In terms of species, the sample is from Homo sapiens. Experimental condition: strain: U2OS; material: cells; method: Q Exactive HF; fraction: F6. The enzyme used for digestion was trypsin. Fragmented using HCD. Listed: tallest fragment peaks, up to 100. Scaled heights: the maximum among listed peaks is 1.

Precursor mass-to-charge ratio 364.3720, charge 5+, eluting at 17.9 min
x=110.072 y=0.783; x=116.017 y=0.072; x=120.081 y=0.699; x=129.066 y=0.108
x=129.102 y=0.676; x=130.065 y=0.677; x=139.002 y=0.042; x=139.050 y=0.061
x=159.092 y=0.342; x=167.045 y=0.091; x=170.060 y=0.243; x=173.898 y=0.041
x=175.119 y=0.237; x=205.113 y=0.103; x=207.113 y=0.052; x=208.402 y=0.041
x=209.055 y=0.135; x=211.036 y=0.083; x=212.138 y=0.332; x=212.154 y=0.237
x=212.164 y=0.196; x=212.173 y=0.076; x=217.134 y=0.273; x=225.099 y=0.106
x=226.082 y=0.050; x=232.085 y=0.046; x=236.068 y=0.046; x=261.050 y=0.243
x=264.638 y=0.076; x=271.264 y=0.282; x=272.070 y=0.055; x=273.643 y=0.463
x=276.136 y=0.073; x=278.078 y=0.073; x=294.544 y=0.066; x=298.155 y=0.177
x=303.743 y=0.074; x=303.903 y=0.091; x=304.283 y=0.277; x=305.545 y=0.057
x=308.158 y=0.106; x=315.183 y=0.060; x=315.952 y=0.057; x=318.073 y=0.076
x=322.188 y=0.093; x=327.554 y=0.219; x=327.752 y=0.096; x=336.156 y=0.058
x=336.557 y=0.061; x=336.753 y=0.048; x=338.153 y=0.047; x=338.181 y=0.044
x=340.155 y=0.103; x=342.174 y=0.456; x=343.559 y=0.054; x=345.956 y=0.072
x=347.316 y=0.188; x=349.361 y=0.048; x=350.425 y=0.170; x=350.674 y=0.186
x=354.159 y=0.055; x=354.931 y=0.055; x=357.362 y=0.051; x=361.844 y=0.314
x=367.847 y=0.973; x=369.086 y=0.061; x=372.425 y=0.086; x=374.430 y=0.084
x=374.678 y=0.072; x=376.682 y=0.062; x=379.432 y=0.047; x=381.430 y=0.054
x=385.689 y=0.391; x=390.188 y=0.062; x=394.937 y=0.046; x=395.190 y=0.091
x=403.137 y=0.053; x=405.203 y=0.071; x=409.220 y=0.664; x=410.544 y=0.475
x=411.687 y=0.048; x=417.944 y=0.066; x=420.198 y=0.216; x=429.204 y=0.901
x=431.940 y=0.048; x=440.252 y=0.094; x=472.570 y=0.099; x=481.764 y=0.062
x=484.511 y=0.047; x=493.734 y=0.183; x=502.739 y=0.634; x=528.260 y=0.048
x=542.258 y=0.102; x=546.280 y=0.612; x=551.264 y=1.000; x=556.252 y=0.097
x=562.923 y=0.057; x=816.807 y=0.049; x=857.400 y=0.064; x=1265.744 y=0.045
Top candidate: NQC(cam)WKPFSSHHSFR (prob. 99%)
Mods: carbamidomethylation on C3 | Molecular formula: C81H112N26O21S | Calculated mass: 1816.8216 Da | Share of listed intensity explained: 55% | Bonds covered: 12 of 13 | Taxon: Homo sapiens
Peak annotations:
immonium H: 110.072
immonium F: 120.081
immonium W: 159.092
y(1): 175.119
y(3)(2+): 205.113
b(2)-H2O: 225.099
b(2)-NH3: 226.082
y(4)-H2O(2+): 264.638
y(4)(2+): 273.643
WK internal: 315.183
y(12)(5+): 315.952
y(2): 322.188
y(5)(2+): 342.174
y(9)(3+): 367.847
y(6)-H2O(2+): 376.682
y(6)(2+): 385.689
b(3): 403.137
y(3): 409.220
y(10)(3+): 410.544
y(7)-H2O(2+): 420.198
y(7)(2+): 429.204
y(11)(3+): 472.570
y(8)-H2O(2+): 493.734
y(8)(2+): 502.739
y(9)-H2O(2+): 542.258
y(4): 546.280
y(9)(2+): 551.264
PFSSH internal: 556.252
y(7): 857.400